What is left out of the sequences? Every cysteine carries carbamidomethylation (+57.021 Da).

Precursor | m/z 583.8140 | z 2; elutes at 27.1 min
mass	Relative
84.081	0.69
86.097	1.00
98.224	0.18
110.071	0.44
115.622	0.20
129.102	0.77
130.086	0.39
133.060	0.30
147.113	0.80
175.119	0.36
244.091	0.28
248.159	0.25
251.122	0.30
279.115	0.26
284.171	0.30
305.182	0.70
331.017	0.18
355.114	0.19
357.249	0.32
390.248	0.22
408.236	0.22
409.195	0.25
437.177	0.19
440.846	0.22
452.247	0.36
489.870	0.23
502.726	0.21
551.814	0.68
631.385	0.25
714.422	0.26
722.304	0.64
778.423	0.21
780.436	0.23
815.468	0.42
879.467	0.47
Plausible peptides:
1. SSLTM[Oxidation]QISKR: very high, 99%
Elemental formula: C47H87N15O17S
Precursor error: +0.8 ppm
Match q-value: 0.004
Protein's organism: Bacillus atrophaeus
Stretches of unproven order: S1-L3, Q6-I7, S8-K9
Peak labels: 175.119 = y1 | 390.248 = y3 | 631.385 = y5 | 778.423 = y6 | 879.467 = y7 | 714.422 = y6-CH4SO | 815.468 = y7-CH4SO | 551.814 = p-CH4SO^2 | 84.081 = imm(K-NH3) | 86.097 = imm(L/I)

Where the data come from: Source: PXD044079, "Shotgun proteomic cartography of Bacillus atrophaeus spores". The sample was obtained from Bacillus atrophaeus ATCC 9372. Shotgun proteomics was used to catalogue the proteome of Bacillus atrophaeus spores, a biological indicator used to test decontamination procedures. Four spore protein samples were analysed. Sample conditions: strain: ATCC 9372; material: spores; extract: SDS-PAGE single band, trypsin digest. The protease used was trypsin. The instrument was Q Exactive HF.